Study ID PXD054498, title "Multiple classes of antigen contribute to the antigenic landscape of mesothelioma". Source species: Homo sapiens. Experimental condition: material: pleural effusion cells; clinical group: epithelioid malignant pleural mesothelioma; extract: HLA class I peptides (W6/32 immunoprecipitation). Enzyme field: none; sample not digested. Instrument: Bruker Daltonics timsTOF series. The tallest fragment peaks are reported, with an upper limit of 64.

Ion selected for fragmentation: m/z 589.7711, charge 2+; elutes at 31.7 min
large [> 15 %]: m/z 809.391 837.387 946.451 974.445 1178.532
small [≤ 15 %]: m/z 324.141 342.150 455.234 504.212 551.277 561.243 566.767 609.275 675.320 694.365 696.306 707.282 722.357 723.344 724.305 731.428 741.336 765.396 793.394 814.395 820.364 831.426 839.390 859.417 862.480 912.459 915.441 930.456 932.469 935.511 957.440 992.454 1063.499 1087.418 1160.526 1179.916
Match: DMTRGYLHW (confident, 99%)
Intensity explained: 85%; Bonds covered: 8 of 8; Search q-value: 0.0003; Neutral mass: 1177.528 Da; Order not shown by the fragments: none
Identified fragments:
- precursor, 1178.532
- b(7), 837.387
- b(8), 974.445
- a(7), 809.391
- a(8), 946.451
- b(6), 724.305
- a(6), 696.306
- y(2), 342.150
- y(8), 1063.499
- y(7), 932.469
- y(7)-NH3, 915.441
- y(5), 675.320
- y(6)-NH3, 814.395
- y(6), 831.426
- b(7)-NH3, 820.364
- b(4), 504.212
- y(3), 455.234
- b(6)-NH3, 707.282
- b(5), 561.243
- y(2)-H2O, 324.141